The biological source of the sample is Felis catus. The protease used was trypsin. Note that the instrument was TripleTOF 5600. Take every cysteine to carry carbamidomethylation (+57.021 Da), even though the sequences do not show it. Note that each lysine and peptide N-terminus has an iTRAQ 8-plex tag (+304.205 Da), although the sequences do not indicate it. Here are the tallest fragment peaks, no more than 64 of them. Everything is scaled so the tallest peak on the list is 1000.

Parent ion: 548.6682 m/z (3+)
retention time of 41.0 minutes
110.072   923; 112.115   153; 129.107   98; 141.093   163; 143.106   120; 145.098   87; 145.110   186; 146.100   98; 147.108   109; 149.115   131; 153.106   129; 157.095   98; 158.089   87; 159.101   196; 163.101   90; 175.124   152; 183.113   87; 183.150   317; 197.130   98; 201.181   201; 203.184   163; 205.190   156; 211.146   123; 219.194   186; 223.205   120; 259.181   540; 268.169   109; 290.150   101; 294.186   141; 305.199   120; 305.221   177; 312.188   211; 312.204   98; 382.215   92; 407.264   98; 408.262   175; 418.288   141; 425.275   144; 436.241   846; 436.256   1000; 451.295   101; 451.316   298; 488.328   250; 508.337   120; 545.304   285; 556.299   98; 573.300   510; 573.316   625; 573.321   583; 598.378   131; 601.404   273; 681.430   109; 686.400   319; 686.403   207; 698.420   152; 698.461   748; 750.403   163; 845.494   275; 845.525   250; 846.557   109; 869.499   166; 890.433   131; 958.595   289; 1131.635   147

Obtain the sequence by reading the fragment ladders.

For the precursor at m/z 548.6682 in charge state 3+, the neutral mass is 1642.983 Da.

y series, read from the C-terminus, beginning at water plus a proton (19.018):
y ion 488.328: +469.310 = a gap, not read here
y ion 601.404: +113.076 = L/I
y ion 698.461: +97.057 = P
y ion 845.525: +147.064 = F
y ion 958.595: +113.070 = L/I
Interval from the last y ion to the full peptide (MH+): 685.40 = a gap, not read here

b series, N-terminal residue first, counted from a proton (1.007):
b1 436.256: +435.249 = M with the terminal +304.21
b2 573.316: +137.060 = H
b3 686.400: +113.084 = L/I

Putting the steps together: MHLLFPL<gap 469.310>. This is not a full sequence. L is written for L/I.

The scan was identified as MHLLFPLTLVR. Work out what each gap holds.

The gap of 469.310 is TLVR, calculated 469.301.
Calculated mass 1642.990 Da; observed 1642.983 Da.

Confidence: secure
Fragment annotation: imm. H 110.072; a1 408.262; int PLTL 425.275; b1 436.256; y4 488.328; b2 573.316; y5 601.404; y6-NH3 681.430; b3 686.400; y6 698.461; y7 845.525; y8 958.595